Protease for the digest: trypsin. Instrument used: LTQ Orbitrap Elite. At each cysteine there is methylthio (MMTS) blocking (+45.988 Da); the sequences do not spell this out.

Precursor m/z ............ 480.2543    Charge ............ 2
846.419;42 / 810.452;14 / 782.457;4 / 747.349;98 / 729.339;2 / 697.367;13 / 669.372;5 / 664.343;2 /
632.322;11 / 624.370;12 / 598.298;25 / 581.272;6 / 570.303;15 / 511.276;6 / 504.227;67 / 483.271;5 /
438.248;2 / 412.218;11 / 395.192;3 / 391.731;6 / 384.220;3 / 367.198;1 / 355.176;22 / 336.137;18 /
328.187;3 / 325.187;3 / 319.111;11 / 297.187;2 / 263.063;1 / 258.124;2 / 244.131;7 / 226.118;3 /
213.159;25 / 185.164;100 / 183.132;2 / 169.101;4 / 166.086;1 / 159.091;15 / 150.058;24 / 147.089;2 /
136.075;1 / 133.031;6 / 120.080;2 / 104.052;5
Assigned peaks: imm(M) = 104.052 | y1 = 150.058 | imm(W) = 159.091 | a2 = 185.164 | b2 = 213.159 | internal DK = 244.131 | internal AW = 258.124 | b3 = 328.187 | y2 = 336.137 | internal PAW = 355.176 | internal DKPA = 412.218 | internal KPAW = 483.271 | y4 = 504.227 | b6 = 624.370 | y5 = 632.322 | y6-H2O = 729.339 | y6 = 747.349 | a7 = 782.457 | b7 = 810.452 | y7 = 846.419
Candidate sequences:
- LVDKPAWM [50%]
- IVDKPAWM [50%]
The I/L forms fit the peaks equally well.